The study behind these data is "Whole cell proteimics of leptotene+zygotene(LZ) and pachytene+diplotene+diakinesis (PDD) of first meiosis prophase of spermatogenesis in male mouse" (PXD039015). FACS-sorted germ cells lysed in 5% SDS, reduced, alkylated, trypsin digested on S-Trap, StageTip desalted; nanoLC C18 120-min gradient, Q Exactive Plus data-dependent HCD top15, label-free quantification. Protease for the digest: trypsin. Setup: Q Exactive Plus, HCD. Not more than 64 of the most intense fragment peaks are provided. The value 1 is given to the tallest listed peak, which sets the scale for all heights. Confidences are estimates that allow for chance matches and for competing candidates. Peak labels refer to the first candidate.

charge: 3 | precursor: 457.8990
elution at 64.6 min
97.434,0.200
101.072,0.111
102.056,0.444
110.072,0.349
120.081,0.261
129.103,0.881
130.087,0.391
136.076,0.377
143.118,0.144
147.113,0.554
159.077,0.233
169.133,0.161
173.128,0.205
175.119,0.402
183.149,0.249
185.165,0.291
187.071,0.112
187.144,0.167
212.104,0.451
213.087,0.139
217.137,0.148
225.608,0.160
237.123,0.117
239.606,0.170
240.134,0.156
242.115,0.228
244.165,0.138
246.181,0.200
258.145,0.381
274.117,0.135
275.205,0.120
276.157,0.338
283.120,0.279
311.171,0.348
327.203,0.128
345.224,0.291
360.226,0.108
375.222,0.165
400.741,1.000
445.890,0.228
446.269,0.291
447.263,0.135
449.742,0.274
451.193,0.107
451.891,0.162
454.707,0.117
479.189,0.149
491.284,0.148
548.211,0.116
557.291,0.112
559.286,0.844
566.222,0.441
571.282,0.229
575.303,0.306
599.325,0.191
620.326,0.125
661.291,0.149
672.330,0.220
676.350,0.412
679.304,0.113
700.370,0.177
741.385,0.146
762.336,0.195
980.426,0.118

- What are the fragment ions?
  147.113 y1
276.157 y2
375.222 y3
446.269 y4
575.303 y5
676.350 y6
129.103 y1-H2O
130.087 y1-NH3
258.145 y2-H2O
557.291 y5-H2O
479.189 b4-NH3
239.606 b4-H2O^2
566.222 b5-NH3
283.120 b5-H2O^2
679.304 b6-NH3
454.707 b8-H2O^2
980.426 b9-NH3
101.072 a1
451.891 precursor-H2O^3
102.056 Imm-E
110.072 Imm-H

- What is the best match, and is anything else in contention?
  QETHSLTEAVEK, probability 99%

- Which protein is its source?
  RING finger protein 17 (Rnf17, Q99MV7), residues 176 to 187.

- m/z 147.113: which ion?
  mz=147.113; ion=y1; description=the last residue (K), charge 1+